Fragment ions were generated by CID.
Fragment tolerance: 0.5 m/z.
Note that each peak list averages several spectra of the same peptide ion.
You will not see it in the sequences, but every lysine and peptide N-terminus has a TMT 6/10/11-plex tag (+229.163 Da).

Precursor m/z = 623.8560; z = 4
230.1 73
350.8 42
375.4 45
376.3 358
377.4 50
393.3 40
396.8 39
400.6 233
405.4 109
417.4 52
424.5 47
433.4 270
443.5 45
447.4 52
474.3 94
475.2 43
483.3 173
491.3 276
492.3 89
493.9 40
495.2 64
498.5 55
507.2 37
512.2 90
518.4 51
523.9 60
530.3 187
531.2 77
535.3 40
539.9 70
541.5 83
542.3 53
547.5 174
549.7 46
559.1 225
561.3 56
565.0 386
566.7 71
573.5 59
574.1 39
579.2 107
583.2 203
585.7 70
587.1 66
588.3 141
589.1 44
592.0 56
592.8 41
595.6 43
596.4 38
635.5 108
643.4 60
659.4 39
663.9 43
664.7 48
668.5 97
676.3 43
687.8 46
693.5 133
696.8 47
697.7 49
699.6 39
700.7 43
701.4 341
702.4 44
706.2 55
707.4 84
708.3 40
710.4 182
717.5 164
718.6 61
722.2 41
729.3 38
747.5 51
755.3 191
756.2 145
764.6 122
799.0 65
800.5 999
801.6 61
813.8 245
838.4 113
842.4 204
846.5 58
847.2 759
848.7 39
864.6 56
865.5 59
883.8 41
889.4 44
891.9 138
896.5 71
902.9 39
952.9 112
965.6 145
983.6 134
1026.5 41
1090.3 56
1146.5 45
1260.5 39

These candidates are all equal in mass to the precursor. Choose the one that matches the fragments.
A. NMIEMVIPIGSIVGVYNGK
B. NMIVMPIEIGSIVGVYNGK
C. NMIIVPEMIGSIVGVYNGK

NMIIVPEMIGSIVGVYNGK, option C. Ion types: b and y; matched: 15 for A, 15 for B and 18 for C.

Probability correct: 99%
Peak identities: 376.3 (y(1)+) | 377.4 (y(1)+ iso1) | 405.4 (y(5)++) | 433.4 (y(2)+) | 483.3 (y(7)++) | 530.3 (y(3)-NH3+) | 531.2 (y(3)-NH3+ iso1) | 583.2 (y(9)++) | 588.3 (b(3)+) | 668.5 (y(11)++) | 693.5 (y(4)-NH3+) | 701.4 (b(4)+) | 702.4 (b(4)+ iso1) | 710.4 (y(4)+) | 764.6 (b(12)++) | 800.5 (b(5)+) | 801.6 (b(5)+ iso1) | 813.8 (b(13)++) | 838.4 (y(14)-NH3++ or y(14)-H2O++) | 842.4 (b(14)++) | 847.2 (y(14)++) | 891.9 (b(15)++) | 896.5 (y(15)++) | 952.9 (y(16)++) | 965.6 (y(7)+)